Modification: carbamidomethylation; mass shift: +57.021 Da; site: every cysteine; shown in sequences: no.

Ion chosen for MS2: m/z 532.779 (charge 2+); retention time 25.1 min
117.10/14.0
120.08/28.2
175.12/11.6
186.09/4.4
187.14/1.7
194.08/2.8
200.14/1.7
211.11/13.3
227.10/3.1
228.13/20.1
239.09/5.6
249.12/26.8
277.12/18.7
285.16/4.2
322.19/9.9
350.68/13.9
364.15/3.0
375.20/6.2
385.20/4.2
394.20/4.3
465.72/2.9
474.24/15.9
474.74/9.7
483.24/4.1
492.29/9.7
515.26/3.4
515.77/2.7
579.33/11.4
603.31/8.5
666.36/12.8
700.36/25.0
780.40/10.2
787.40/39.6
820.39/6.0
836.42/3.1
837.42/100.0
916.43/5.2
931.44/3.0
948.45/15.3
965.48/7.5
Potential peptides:
#1 VQGNSSGIFR [0.99]
PTMs: none
Cleavages seen: 8 of 9
Source protein: Holliday junction recognition protein (HJURP, Q8NCD3)
Protein positions: 544-553
Organism: Homo sapiens
Matched peaks: 120.08 (Imm-F) | 175.12 (y1) | 200.14 (a2) | 211.11 (b2-NH3) | 228.13 (b2) | 285.16 (b3) | 322.19 (y2) | 483.24 (y9^2) | 492.29 (y4) | 579.33 (y5) | 666.36 (y6) | 780.40 (y7) | 820.39 (y8-NH3) | 837.42 (y8) | 948.45 (y9-NH3) | 965.48 (y9)

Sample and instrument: The biological material was derived from Homo sapiens. For these spectra the fragmentation method was HCD.